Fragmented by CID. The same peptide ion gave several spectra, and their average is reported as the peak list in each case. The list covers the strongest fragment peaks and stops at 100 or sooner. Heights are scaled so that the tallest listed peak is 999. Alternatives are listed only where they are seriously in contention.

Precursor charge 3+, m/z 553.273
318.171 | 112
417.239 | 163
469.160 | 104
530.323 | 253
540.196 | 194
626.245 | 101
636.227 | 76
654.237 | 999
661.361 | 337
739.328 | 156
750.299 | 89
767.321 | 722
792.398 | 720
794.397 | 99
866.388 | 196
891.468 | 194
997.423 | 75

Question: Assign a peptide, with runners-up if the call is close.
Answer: DHTDANIVMMLVGNK, 0.99

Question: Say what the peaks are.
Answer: 318.171 is y3, 417.239 is y4, 469.160 is b4, 530.323 is y5, 540.196 is b5, 626.245 is a6, 636.227 is b6-H2O, 654.237 is b6, 661.361 is y6, 739.328 is a7, 750.299 is b7-NH3, 767.321 is b7, 792.398 is y7, 866.388 is b8, 891.468 is y8, 997.423 is b9

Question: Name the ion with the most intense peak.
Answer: The peak at m/z 654.237 comes from b6, that is, the first 6 residues (DHTDAN), charge 1+.

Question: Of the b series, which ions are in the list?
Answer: b4, b5, b6, b7, b8 and b9.